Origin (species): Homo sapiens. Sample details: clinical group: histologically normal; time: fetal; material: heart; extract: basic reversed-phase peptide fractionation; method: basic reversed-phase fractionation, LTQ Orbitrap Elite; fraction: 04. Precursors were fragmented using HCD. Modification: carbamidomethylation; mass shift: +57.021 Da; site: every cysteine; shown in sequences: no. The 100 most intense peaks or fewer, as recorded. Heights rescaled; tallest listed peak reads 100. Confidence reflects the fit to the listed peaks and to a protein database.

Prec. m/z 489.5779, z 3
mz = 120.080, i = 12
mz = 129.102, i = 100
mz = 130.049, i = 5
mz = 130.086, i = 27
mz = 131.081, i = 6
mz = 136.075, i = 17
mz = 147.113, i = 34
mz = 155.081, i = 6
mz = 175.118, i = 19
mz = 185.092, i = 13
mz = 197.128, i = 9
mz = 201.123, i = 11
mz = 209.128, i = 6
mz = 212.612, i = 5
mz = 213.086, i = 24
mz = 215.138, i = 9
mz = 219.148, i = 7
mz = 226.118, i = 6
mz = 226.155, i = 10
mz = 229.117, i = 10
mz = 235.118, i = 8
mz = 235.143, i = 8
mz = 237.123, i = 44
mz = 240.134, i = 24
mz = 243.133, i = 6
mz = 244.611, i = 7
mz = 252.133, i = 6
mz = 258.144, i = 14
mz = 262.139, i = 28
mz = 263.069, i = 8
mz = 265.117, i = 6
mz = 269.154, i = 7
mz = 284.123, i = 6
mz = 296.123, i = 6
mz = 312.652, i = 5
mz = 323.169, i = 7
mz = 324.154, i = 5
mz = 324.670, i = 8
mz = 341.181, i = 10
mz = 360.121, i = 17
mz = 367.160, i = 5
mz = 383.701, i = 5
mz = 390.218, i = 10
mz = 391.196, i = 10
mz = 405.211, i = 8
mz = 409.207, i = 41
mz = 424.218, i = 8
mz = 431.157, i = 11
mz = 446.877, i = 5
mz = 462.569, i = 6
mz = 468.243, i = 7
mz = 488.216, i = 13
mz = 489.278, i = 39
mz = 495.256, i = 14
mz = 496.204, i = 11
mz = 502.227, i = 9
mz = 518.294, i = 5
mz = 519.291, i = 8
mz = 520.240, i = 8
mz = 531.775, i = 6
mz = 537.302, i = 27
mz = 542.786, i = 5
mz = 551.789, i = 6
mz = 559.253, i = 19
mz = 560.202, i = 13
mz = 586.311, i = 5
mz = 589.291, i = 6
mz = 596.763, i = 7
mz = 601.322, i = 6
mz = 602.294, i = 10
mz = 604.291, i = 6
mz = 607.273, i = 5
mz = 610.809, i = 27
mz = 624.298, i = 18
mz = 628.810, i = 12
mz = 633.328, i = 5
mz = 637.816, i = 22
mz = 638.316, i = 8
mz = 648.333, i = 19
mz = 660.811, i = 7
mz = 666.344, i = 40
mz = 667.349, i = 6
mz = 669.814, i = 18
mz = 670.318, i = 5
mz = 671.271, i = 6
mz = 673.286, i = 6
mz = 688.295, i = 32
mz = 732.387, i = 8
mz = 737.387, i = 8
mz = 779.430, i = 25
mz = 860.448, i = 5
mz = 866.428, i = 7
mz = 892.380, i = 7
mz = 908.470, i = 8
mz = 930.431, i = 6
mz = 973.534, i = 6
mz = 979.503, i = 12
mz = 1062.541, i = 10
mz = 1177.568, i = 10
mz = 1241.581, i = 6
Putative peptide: KPDM(ox)AEIEKFDK
Confidence: secure, 99%
Calculated mass: 1465.7123 Da
Precursor error: -0.3 ppm
Intensity explained: 58%
Protein match: Thymosin beta-4 (TMSB4X, P62328)
Location: 4-15
Organism: Homo sapiens
Neutral mass: 1465.712 Da
Fragment annotation: 129.102 y1-H2O, 409.207 y3, 666.344 y5, 147.113 y1, 688.295 b6, 262.139 y2, 537.302 y4, 130.086 y1-NH3, 779.430 y6, 637.816 y11-CH4SO^2, 559.253 b5, 648.333 y5-H2O, 669.814 y11^2, 624.298 b6-CH4SO, 360.121 internal PDM(ox), 495.256 b5-CH4SO, 560.202 internal PDM(ox)AE, 120.080 immonium F, 979.503 y8, 431.157 internal PDM(ox)A, 226.155 b2, 1062.541 y9-CH4SO, 390.218 y6^2, 341.181 b3, 1177.568 y10-CH4SO, 391.196 y3-H2O, 520.240 internal EKFD, 424.218 b4-CH4SO, 519.291 y4-H2O, 638.316 y11-CH4SO^2 M+1, 324.670 y5-H2O^2, 908.470 y7, 405.211 internal EKF, 468.243 parent-CH4SO^3, 269.154 y4^2, 323.169 b3-H2O, 866.428 b8-CH4SO, 244.611 b4^2, 660.811 b11^2, 667.349 y5 M+1, 671.271 b6-NH3, 673.286 internal PDM(ox)AEI, 209.128 b2-NH3, 446.877 y11^3, 670.318 y11^2 M+1, 518.294 internal IEKF, 324.154 b3-NH3